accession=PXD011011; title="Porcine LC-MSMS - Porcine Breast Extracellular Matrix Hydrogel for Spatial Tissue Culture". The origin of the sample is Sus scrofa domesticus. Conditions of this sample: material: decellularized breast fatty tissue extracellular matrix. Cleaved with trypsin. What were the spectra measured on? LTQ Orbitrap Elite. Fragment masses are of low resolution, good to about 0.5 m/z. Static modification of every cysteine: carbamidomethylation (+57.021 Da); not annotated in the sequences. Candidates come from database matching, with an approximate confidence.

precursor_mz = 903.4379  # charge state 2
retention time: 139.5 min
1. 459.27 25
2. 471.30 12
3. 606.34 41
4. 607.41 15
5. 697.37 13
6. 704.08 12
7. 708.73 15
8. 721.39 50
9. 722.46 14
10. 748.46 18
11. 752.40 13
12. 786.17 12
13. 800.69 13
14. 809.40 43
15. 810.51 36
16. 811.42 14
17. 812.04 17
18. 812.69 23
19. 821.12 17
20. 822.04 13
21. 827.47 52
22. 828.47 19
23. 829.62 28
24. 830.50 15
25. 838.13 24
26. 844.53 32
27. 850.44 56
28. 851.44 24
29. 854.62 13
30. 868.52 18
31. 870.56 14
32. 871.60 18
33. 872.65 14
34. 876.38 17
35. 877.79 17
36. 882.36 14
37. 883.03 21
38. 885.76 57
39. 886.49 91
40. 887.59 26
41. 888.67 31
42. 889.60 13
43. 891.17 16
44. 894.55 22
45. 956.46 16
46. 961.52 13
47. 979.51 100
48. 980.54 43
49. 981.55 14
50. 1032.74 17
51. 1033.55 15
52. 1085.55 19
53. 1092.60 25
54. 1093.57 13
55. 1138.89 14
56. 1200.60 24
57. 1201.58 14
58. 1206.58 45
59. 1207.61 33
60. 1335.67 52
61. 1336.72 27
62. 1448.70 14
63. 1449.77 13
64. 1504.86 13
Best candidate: AGTQIENIEEDFRNGL, probability 99%
Error: +1.2 ppm
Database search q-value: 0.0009
Termini: one end was not made by the enzyme
Residues the ladder does not order: A1-Q4, N14-L16
Explained peaks: 459.27 = y4, 471.30 = b5, 606.34 = y5, 607.41 = y5 iso1, 697.37 = b7-NH3, 721.39 = y6, 722.46 = y6 iso1, 752.40 = b13²⁺, 809.40 = b14²⁺ or b8-H2O, 827.47 = b8, 828.47 = b8 iso1, 850.44 = y7, 851.44 = y7 iso1, 894.55 = prec-H2O²⁺, 956.46 = b9, 961.52 = y8-H2O, 979.51 = y8, 980.54 = y8 iso1, 1085.55 = b10, 1092.60 = y9, 1093.57 = y9 iso1, 1200.60 = b11, 1201.58 = b11 iso1, 1206.58 = y10, 1207.61 = y10 iso1, 1335.67 = y11, 1336.72 = y11 iso1, 1448.70 = y12, 1449.77 = y12 iso1